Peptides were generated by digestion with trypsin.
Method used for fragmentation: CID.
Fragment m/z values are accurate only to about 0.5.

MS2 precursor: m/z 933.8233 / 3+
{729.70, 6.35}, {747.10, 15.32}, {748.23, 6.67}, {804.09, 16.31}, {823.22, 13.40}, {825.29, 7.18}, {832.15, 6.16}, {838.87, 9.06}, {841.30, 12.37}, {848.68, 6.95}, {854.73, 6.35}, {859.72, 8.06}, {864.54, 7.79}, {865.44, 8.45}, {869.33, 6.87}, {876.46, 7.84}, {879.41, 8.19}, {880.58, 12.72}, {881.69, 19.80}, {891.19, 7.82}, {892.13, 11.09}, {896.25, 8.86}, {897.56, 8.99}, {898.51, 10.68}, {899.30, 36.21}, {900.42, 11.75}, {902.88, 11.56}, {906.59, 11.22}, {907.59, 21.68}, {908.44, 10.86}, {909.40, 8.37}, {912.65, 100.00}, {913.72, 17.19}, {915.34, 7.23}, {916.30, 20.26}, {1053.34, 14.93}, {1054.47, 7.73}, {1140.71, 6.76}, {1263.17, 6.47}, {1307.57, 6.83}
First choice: [+57.0215]-RGILTLKYPIEHGIITNWDDMEK
Assignment confidence: less likely, 30%
Precursor neutral mass: 2798.448 Da
Peak assignments: {"y15++": 899.30, "b15++": 881.69, "y6": 823.22, "b14++": 825.29, "y12++": 729.70}